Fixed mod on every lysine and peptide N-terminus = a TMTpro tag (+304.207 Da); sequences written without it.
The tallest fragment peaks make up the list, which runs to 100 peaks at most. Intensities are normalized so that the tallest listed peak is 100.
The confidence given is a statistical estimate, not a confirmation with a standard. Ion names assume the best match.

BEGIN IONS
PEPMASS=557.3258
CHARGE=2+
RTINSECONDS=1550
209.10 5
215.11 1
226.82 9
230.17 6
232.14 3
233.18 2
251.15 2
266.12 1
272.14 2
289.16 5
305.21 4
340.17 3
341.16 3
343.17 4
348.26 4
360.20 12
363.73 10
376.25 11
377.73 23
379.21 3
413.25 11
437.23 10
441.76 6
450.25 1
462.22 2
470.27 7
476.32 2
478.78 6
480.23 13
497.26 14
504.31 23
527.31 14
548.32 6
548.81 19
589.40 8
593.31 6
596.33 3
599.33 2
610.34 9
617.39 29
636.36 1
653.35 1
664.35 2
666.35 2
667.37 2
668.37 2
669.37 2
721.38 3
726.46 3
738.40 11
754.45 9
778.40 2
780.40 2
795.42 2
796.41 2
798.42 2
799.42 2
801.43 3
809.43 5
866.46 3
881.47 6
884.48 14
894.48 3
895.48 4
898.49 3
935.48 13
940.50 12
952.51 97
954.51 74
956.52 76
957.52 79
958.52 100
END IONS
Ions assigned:
b3+	617.39
b4++	377.73
b2+	504.31
precursor-NH3++	548.81
y5+	497.26
y5-NH3+	480.23
y4+	360.20
y7+	738.40
b5++	413.25
b1+	376.25
b4+	754.45
y6+	610.34
a3+	589.40
b7++	470.27
y6-NH3+	593.31
b6++	441.76
precursor-H2O++	548.32
y3+	289.16
a1+	348.26
y4-NH3+	343.17
tag ion	305.21
y7-NH3+	721.38
a4+	726.46
y2+	232.14
int(QIH)	379.21
y3-NH3+	272.14
a2+	476.32
int(QIHA)	450.25
y2-NH3+	215.11
int(HAG)	266.12
Proposed peptide: AQIHAGGR (very strong, 99%)
PTMs: only the fixed ones; Molecular formula: C41[13C]7H81N15[15N]2O13; Calculated monoisotopic mass: 1112.6375 Da; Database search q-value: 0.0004; Stretches of unproven order: none

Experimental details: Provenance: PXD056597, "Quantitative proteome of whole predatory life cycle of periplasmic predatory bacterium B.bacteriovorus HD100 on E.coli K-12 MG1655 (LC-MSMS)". Source organism: Bdellovibrio bacteriovorus HD100. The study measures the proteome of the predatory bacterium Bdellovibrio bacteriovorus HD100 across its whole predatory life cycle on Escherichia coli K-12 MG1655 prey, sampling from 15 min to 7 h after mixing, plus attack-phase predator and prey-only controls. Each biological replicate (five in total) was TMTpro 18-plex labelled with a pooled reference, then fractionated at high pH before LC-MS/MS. Sample details: strain: HD100 and K-12 MG1655; material: cell pellet; genotype: wild type; medium: Ca/HEPES buffer. Protease used: trypsin. Acquired on Orbitrap Fusion Lumos.